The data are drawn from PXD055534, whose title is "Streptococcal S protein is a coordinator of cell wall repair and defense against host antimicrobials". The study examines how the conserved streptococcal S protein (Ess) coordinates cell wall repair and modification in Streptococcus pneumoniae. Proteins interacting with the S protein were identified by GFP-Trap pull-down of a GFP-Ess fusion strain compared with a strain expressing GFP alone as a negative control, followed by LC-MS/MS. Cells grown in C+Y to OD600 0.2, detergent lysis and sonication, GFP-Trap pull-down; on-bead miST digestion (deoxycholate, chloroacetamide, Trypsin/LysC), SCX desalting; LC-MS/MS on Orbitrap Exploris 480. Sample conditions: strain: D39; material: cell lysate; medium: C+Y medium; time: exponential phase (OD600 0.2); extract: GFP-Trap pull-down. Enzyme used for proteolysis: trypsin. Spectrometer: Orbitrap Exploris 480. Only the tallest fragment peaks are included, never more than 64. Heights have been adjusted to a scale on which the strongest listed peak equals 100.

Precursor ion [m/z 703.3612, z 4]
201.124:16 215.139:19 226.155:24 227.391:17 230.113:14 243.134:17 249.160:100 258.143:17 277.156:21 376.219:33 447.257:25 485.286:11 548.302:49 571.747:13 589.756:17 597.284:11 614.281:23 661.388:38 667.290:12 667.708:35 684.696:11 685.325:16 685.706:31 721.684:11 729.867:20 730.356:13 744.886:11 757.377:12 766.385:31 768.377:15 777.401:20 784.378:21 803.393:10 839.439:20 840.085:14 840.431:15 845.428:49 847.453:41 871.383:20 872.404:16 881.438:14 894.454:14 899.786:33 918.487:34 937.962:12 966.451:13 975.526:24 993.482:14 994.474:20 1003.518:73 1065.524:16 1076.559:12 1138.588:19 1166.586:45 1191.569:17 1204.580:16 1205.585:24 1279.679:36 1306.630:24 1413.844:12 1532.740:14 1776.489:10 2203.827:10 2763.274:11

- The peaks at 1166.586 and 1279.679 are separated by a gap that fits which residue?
  The gap is 113.093, which matches leucine or isoleucine (L/I), residue mass 113.084.

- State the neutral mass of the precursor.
  That works out to 2809.416 Da: (m/z − 1.00728) × 4.

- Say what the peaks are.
  376.219 → y3 +TQK
447.257 → y4 +A
548.302 → y5 +T
661.388 → y6 +L
847.453 → y8 +GE
918.487 → y9 +A
1076.559 → y11 +GT
1191.569 → y12 +D
1306.630 → y13 +D
766.385 → y15++ +PK
845.428 → y24+++
899.786 → y25+++ +Y
277.156 → b2 +IY
768.377 → b6
1166.586 → b10
1279.679 → b11 +L
258.143 → y2-NH3
757.377 → y15-H2O++
937.962 → b17-H2O++
249.160 → a2
1138.588 → a10
201.124 → int. SL
215.139 → int. LT
226.155 → int. PK
230.113 → int. TQ
243.134 → int. EL
614.281 → int. PKDDGT

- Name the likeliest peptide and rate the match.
  1) IYGYDRLPTSLPKDDGTAGELTATQK (0.99)

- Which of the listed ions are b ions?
  b2, b6, b10 and b11.

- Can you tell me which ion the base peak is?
  At m/z 249.160: a2, corresponding to the first 2 residues (IY), charge 1+, minus CO.